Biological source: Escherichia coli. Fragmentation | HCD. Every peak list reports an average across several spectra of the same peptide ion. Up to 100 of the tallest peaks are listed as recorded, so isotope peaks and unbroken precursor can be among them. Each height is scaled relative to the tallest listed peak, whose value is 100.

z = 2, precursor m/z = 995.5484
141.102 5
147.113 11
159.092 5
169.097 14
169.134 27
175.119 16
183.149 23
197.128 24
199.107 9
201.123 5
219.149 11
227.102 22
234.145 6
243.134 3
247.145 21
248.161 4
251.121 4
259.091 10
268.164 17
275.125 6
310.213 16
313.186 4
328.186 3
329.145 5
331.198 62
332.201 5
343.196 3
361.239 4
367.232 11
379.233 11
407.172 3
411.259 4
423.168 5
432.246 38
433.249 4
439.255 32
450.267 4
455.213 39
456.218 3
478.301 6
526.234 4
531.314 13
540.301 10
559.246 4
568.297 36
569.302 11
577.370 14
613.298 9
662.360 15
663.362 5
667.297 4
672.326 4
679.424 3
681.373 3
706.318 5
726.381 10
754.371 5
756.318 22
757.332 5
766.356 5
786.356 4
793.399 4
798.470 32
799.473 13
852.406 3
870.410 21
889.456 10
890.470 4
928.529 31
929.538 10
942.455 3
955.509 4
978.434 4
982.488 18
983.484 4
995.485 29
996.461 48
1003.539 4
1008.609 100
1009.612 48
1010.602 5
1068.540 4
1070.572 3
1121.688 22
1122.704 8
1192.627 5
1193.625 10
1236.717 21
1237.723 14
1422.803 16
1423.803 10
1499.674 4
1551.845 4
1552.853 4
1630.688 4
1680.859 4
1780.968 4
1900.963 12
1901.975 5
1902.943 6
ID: LPVEEWDIPLPAVVTPSK - very strong
Modifications: none; Elemental formula: C94H148N20O27; Intensity explained: 67%; Cleavages seen: 13 of 17; Stretches of unproven order: L1-P2, P9-L10, P11-V13
Fragment annotation:
* 141.102 = int. PA-CO
* 147.113 = y1
* 159.092 = imm(W)
* 169.097 = int. PA
* 169.134 = int. PV-CO
* 183.149 = a2
* 197.128 = int. PV
* 199.107 = int. TP
* 201.123 = int. VT
* 234.145 = y2
* 259.091 = int. EE
* 268.164 = int. PAV
* 310.213 = b3
* 313.186 = y3-H2O
* 331.198 = y3
* 332.201 = y3 iso1
* 367.232 = int. PAVV
* 379.233 = int. PLPA
* 411.259 = a4
* 432.246 = y4
* 433.249 = y4 iso1
* 439.255 = b4
* 455.213 = int. PVEE
* 456.218 = int. PVEE iso1
* 478.301 = int. PLPAV
* 531.314 = y5
* 540.301 = a5
* 568.297 = b5
* 569.302 = b5 iso1
* 577.370 = int. PLPAVV
* 726.381 = a6
* 754.371 = b6
* 756.318 = int. PVEEWD
* 757.332 = int. PVEEWD iso1
* 798.470 = y8
* 799.473 = y8 iso1
* 890.470 = y16(2+)
* 982.488 = b8
* 983.484 = b8 iso1
* 1008.609 = y10
* 1009.612 = y10 iso1
* 1010.602 = y10 iso2
* 1121.688 = y11
* 1122.704 = y11 iso1
* 1192.627 = b10
* 1236.717 = y12
* 1237.723 = y12 iso1
* 1422.803 = y13
* 1423.803 = y13 iso1
* 1551.845 = y14
* 1552.853 = y14 iso1